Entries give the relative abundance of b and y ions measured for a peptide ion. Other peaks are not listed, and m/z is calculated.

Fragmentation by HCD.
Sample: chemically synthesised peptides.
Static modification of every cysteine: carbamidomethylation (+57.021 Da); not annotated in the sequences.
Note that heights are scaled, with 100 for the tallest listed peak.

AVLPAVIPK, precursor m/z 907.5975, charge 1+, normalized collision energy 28
244.166 17 y_2
284.197 9 b_3
357.250 13 y_3
381.250 40 b_4
452.287 27 b_5
456.318 4 y_4
551.355 100 b_6
624.408 29 y_6
664.439 54 b_7
737.492 6 y_7

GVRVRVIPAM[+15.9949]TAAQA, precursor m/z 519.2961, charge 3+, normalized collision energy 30
218.114 9 y_2
289.151 2 y_3
390.764 3 b_7^2
474.809 18 b_9^2
548.326 23 b_10^2
572.811 4 y_11^2
598.850 51 b_11^2
634.369 81 b_12^2
669.887 100 b_13^2
733.917 31 b_14^2

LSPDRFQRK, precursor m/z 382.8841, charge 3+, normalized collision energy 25
147.113 1 y_1
201.123 11 b_2
303.214 1 y_2
367.725 6 y_5^2
425.238 4 y_6^2
431.272 1 y_3
473.764 100 y_7^2
500.770 1 b_8^2
517.281 37 y_8^2
578.341 1 y_4

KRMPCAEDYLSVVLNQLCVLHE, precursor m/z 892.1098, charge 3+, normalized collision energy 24
148.060 9 y_1
285.119 21 y_2
398.203 10 y_3
437.207 2 b_7^2
494.721 9 b_8^2
497.272 10 y_4
506.748 5 y_8^2
563.290 9 y_9^2
576.252 13 b_9^2
612.824 10 y_10^2
632.794 33 b_10^2
657.302 35 y_5
676.310 34 b_11^2
725.844 80 b_12^2
744.364 3 b_6
762.416 6 y_13^2
770.387 28 y_6
775.379 100 b_13^2
831.921 70 b_14^2
888.942 21 b_15^2
898.445 18 y_7
952.971 25 b_16^2
1009.514 30 b_17^2
1012.488 53 y_8
1089.529 10 b_18^2
1125.572 42 y_9
1139.063 9 b_19^2
1195.605 11 b_20^2
1224.641 22 y_10
1264.581 5 b_10
1323.709 5 y_11
1410.741 6 y_12